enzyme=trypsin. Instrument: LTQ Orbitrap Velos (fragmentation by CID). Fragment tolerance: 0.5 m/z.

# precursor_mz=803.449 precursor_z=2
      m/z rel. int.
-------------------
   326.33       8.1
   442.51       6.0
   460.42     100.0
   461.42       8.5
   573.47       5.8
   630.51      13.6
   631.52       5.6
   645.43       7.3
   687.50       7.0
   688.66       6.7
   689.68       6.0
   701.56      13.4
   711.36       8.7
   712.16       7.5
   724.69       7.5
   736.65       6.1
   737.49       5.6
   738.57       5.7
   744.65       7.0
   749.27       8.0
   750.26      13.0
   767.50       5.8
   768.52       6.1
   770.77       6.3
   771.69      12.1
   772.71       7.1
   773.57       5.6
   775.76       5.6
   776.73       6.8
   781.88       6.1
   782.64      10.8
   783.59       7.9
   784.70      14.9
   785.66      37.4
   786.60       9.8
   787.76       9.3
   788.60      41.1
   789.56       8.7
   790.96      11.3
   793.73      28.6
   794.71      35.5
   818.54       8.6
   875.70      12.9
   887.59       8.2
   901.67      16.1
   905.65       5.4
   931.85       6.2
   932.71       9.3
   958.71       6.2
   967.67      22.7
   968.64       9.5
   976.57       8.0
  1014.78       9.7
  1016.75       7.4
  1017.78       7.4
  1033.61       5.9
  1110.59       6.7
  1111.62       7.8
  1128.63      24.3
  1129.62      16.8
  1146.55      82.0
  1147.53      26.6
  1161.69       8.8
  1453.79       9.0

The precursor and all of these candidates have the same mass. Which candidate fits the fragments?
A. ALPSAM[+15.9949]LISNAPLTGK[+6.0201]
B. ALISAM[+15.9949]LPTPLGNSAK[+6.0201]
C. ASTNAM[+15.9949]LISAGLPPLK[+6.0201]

C
Series b and y, matched ions: 5 for A, 4 for B and 16 for C.

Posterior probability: 0.99
Peak annotations:
| m/z | ion |
|---|---|
| 460.42 | y4 |
| 573.47 | y5 +L |
| 630.51 | y6 +G |
| 701.56 | y7 +A |
| 788.60 | y8 +S |
| 901.67 | y9 +I |
| 1014.78 | y10 +L |
| 1161.69 | y11 +M[+15.9949] |
| 724.69 | y14++ +TNA |
| 818.54 | b8 |
| 905.65 | b9 +S |
| 976.57 | b10 +A |
| 1033.61 | b11 +G |
| 1146.55 | b12 +L |
| 1453.79 | b15 +PPL |
| 687.50 | b7-H2O |
| 887.59 | b9-H2O |
| 1128.63 | b12-H2O |
| 794.71 | parent-H2O++ |
| 461.42 | y4 M+1 |
| 631.52 | y6 M+1 |
| 789.56 | y8 M+1 |
| 1147.53 | b12 M+1 |